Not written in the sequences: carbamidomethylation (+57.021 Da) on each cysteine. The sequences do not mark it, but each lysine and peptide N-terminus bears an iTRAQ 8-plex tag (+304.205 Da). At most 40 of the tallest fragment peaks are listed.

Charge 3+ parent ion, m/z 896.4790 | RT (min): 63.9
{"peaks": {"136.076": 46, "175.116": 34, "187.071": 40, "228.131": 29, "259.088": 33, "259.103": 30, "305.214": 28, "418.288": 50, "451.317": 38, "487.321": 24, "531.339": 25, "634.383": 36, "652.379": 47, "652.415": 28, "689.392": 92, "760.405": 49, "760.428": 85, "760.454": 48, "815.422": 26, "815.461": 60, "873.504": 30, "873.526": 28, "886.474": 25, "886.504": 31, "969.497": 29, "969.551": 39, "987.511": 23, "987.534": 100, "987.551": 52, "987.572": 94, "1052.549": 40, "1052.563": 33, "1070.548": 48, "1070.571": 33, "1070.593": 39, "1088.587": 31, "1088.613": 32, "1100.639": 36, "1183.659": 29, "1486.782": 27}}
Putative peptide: ISFYATTIGEEAINIASAAALTR (probable)
Formula: C113[13C]7H195N30[15N]O38 | Monoisotopic mass: 2686.4485 Da | Precursor mass error: -12.4 ppm | Bond coverage: 10 of 22 | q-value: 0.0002 | Precursor neutral mass: 2686.415 Da | Residues whose order the peaks leave open: I1-Y4, G9-A12, I13-N14, S17-T22
Marked peaks: immonium Y at 136.076, y1 at 175.116, internal GE at 187.071, cleaved tag at 305.214, b2-H2O at 487.321, b3-H2O at 634.383, y7 at 689.392, y8 at 760.428, b4 at 815.461, y9 at 873.504, b5 at 886.504, b6 at 987.551, b7-H2O at 1070.593, b7 at 1088.587, y11 at 1100.639, b8-H2O at 1183.659, y15 at 1486.782

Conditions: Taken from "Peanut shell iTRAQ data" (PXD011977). The sample material stems from Arachis hypogaea. Experimental condition: run type: fraction series; material: shell; extract: high-pH reversed-phase peptide fraction; itraq channels: mixed treatment conditions. The enzyme used for digestion was trypsin. Acquisition was done on TripleTOF 5600.